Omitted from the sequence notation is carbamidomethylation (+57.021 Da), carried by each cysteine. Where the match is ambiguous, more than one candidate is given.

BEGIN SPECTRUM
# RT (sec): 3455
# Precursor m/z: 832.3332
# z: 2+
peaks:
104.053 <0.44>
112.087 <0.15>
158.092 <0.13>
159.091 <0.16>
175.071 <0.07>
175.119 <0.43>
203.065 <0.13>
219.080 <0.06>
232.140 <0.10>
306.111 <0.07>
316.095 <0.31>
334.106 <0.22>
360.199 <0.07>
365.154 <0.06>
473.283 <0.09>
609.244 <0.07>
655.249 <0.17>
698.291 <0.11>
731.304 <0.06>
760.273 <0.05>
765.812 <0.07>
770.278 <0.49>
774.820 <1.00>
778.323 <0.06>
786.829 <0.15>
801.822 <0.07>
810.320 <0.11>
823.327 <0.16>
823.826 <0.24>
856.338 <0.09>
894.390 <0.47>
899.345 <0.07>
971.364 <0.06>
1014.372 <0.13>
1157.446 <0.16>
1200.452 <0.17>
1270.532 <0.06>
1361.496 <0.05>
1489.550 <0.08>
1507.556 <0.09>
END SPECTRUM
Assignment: DSMIWDCTCIGAGR, carrying a sodium ion in place of a proton (+21.982 Da) at an undetermined site
How sure: probable
Lower-ranked matches: n/a
Protein: Fibronectin (Fn1, P11276) | Residues: 118-131 | Taxon: Mus musculus
Ion assignments: 774.820: y13(2+); 770.278: b6; 894.390: y8; 104.053: M immonium; 175.119: y1; 316.095: b3-18; 823.826: precursor-17(2+); 334.106: b3; 1200.452: y10-17; 159.091: W immonium; 823.327: precursor-18(2+); 112.087: R-17 immonium; 1014.372: y9-17; 158.092: y1-17; 203.065: b2; 232.140: y2; 473.283: y5; 1489.550: b13; 360.199: y4; 306.111: a3; 765.812: y13-18(2+); 609.244: y10(2+); 175.071: a2; 731.304: y12(2+); 219.080: internal SM; 1361.496: b11

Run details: Sample origin: Mus musculus. The peptides come from proteins digested with trypsin. Spectrometer: Q Exactive.